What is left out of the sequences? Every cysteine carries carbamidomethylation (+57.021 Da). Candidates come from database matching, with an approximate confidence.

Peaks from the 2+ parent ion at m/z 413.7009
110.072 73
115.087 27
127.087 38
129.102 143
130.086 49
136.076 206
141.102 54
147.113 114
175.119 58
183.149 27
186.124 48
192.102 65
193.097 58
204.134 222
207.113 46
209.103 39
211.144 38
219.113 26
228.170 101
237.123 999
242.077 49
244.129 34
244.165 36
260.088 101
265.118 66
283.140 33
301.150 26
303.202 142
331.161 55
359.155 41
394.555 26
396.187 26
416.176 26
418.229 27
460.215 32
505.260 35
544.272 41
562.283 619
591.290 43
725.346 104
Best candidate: TYGSDVGK (near certain)
Modified residues: none; Chemical formula: C35H55N9O14; Calculated mass: 825.3868 Da; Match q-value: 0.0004; Protein match: Vigilin (A0A0F7SKU2); Location: 288-295; Neutral mass: 825.387 Da; Order taken from the database: none
Fragment assignments: a2 at 237.12, y6 at 562.28, y2 at 204.13, imm Y at 136.08, y1-H2O at 129.10, y3 at 303.20, y1 at 147.11, y7 at 725.35, internal-GSD at 260.09, b2 at 265.12, y1-NH3 at 130.09, internal-GSD-H2O at 242.08, y2-H2O at 186.12, y6-H2O at 544.27, internal-GSDV at 359.16, y5 at 505.26, y5-H2O++ at 244.13, y4 at 418.23

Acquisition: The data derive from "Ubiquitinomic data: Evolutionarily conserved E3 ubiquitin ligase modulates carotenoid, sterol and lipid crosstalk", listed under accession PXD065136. The sample under study is from Phaffia rhodozyma. Experimental condition: strain: CBS 6938; material: cells; time: 12 h culture; extract: K-ε-GG ubiquitin remnant peptide enrichment. The proteins had been digested by trypsin. Instrument: Q Exactive HF-X (fragmentation by HCD).